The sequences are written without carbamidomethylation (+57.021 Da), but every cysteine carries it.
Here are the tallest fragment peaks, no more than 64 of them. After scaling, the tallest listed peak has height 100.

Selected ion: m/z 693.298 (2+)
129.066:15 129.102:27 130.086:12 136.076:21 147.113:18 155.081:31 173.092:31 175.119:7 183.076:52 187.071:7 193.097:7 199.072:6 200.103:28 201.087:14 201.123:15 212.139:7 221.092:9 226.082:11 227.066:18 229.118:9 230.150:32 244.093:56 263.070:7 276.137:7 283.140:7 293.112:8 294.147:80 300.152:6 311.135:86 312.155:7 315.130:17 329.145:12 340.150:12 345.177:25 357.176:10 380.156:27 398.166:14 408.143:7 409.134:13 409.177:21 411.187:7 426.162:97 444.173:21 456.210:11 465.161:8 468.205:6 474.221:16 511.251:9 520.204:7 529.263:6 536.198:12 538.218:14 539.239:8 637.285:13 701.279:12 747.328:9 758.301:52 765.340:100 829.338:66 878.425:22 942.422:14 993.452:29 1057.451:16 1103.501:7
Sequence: EAQDIAGYEDM(ox)K
Certainty: secure
Next best: none
Modifications: oxidation on M11
Elemental formula: C57H88N14O24S
From protein: Bis(5'-nucleosyl)-tetraphosphatase [asymmetrical] (LOC118265946, A0A2H1WF52)
Residues: 116-127
Taxon: Spodoptera frugiperda
Observed mass: 1384.581 Da
Peak identities: y7-CH4SO (765.340); b4-H2O (426.162); b3-H2O (311.135); y2 (294.147); y7 (829.338); internal QD (244.093); b2-H2O (183.076); y6 (758.301); y2-CH4SO (230.150); a2 (173.092); y9-CH4SO (993.452); internal AQ (200.103); y1-H2O (129.102); y3-CH4SO (345.177); y8-CH4SO (878.425); imm(Y) (136.076); b4 (444.173); y3 (409.177); y1 (147.113); internal AQD (315.130); y9 (1057.451); y4-CH4SO (474.221); internal AG (129.066); internal DI-CO (201.123); b2 (201.087); y8 (942.422); y4 (538.218); y5-CH4SO (637.285); y5 (701.279); b3 (329.145); y1-NH3 (130.086); internal QDI (357.176); internal DI (229.118); internal GY (221.092); internal GYED (465.161); internal YE (293.112); y4-H2O (520.204); internal GY-CO (193.097); internal DM(ox) (263.070); y2-H2O (276.137); internal DIA (300.152)

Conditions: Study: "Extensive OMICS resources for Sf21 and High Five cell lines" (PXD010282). The study covers Spodoptera frugiperda and Trichoplusia ni. Sample details: strain: Sf21; material: cells; extract: tryptic peptides, high pH reversed-phase prefractionated; method: MaxQuant Andromeda peak list, HCD FTMS. The peptides come from proteins digested with trypsin. Fragments with a clear isotope pattern were recalculated as singly charged ions.